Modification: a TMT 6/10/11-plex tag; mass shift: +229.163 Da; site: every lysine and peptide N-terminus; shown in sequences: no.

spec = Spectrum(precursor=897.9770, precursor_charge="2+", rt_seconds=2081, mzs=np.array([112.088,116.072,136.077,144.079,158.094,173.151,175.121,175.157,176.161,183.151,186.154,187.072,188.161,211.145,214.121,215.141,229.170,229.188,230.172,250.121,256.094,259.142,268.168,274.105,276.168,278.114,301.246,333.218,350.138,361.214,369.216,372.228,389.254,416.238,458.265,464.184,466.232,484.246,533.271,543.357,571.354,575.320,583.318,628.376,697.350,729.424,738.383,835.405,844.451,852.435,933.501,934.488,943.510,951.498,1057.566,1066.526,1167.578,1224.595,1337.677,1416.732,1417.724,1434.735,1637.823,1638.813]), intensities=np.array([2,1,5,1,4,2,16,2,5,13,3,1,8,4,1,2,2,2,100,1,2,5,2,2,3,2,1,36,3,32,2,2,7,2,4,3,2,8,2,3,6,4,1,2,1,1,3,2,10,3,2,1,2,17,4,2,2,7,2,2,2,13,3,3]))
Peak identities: 175.121: y(1) +R, 276.168: y(2) +T, 389.254: y(3) +I, 575.320: y(5) +GE, 738.383: y(6) +Y, 852.435: y(7) +N, 951.498: y(8) +V, 1066.526: y(9) +D, 1167.578: y(10) +T, 1224.595: y(11) +G, 1337.677: y(12) +I, 1434.735: y(13) +P, 361.214: b(1) +M, 458.265: b(2) +P, 571.354: b(3) +I, 628.376: b(4) +G, 729.424: b(5) +T, 844.451: b(6) +D, 1057.566: b(8) +VN, 158.094: y(1)-NH3, 259.142: y(2)-NH3, 372.228: y(3)-NH3, 835.405: y(7)-NH3, 1416.732: y(13)-H2O, 333.218: a(1), 543.357: a(3), 183.151: int(PI-CO), 187.072: int(GE), 211.145: int(PI), 214.121: int(VN), 215.141: int(IT), 250.121: int(NY-CO), 256.094: int(GTD-H2O), 268.168: int(PIG), 274.105: int(GTD), 278.114: int(NY), 350.138: int(YGE), 369.216: int(PIGT), 464.184: int(NYGE), 484.246: int(PIGTD), 583.318: int(PIGTDV), 112.088: Imm-R-NH3, 136.077: Imm-Y, 230.172: tag ion, 1417.724: y(13)-H2O isotope
Candidate peptides: {"MPIGTDVNYGEITR": "very high, 99%"}
Formula: C75[13C]4H128N19[15N]O25S
Precursor error: +11.7 ppm
Explained intensity: 88%
Bonds covered: 12 of 13
Precursor neutral mass: 1793.939 Da
Stretches of unproven order: G10-E11

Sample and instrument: A single TMT-labelled proteomics run of an Erwinia sample, apparently testing acquisition settings (Top10 HCD, isolation width 2, stepped collision energy 45, 60 min gradient). enzyme=trypsin. The peptide ions were fragmented by HCD.